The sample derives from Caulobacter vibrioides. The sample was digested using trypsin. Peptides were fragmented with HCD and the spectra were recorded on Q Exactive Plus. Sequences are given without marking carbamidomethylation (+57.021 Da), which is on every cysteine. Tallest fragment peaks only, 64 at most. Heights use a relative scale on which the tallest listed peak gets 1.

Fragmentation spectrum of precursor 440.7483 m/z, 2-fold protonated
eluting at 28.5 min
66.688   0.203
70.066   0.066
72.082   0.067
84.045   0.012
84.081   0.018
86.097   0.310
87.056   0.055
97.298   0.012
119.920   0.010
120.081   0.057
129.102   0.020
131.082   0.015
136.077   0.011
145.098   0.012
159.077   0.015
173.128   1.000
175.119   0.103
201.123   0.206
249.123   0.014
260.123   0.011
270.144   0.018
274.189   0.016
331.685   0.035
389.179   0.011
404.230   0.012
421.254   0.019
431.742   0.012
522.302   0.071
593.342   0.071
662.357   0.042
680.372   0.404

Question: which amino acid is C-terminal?
Arginine, R.

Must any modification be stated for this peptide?
No modifications to list.

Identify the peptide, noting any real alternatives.
1) SLSATFVR, 0.99

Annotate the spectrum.
72.082 is immonium V, 86.097 is immonium L/I, 120.081 is immonium F, 131.082 is int(SA-CO), 159.077 is int(SA), 173.128 is a2, 175.119 is y1, 201.123 is b2, 249.123 is int(TF), 260.123 is int(SAT), 270.144 is b3-H2O, 274.189 is y2, 331.685 is y6-H2O++, 404.230 is y3-NH3, 421.254 is y3, 431.742 is prec-H2O++, 522.302 is y4, 593.342 is y5, 662.357 is y6-H2O, 680.372 is y6

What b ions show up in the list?
b2.

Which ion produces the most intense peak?
The ion at m/z 173.128 is a2, corresponding to the first 2 residues (SL), charge 1+, minus CO.

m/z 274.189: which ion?
The signal at m/z 274.189 is annotated y2: the last 2 residues (VR), charge 1+.